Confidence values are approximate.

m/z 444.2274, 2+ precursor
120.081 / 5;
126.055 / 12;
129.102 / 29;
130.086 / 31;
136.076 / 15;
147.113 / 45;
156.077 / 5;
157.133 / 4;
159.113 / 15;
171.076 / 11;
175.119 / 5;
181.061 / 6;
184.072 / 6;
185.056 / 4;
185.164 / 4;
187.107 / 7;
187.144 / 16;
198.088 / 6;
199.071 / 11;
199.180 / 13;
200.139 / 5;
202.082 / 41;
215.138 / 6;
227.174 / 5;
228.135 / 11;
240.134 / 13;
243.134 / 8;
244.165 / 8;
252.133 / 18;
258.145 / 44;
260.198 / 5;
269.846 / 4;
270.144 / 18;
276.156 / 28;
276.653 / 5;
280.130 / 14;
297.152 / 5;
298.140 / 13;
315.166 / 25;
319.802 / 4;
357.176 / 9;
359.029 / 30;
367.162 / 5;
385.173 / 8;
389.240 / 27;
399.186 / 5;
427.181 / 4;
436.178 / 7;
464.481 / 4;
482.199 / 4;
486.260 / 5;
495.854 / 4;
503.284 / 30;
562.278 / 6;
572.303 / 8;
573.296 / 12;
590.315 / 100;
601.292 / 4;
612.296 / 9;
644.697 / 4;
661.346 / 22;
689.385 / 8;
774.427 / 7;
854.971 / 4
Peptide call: (-17.03)-QSVSNLEK - 0.99
PTMs: cyclisation to pyroglutamate on the N-terminus
Chemical formula: C37H62N10O15
Calculated monoisotopic mass: 886.4396 Da
Mass error: +0.7 ppm
Backbone bonds with an ion: 6 of 7
Protein match: Myosin-9 (Myh9, Q8VDD5)
Protein positions: 1434-1441
Protein's organism: Mus musculus
Measured neutral mass: 886.440 Da
Order taken from the database: Q1-S2
Peak identities:
mz,ion
147.113,y1
276.156,y2
389.240,y3
503.284,y4
590.315,y5
689.385,y6
199.071,b2
298.140,b3
385.173,b4
612.296,b6
129.102,y1-H2O
130.086,y1-NH3
258.145,y2-H2O
486.260,y4-NH3
572.303,y5-H2O
181.061,b2-H2O
280.130,b3-H2O
367.162,b4-H2O
171.076,a2
270.144,a3
357.176,a4
159.113,int. SV-CO
184.072,int. SN-H2O
187.107,int. SV
200.139,int. NL-CO
202.082,int. SN
215.138,int. LE-CO
228.135,int. NL
243.134,int. LE
315.166,int. SNL

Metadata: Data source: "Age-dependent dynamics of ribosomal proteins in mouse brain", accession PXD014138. Biological source: Mus musculus. Sample conditions: strain: CD-1 IGS. Protein digestion was performed with trypsin. MS used: Orbitrap Fusion.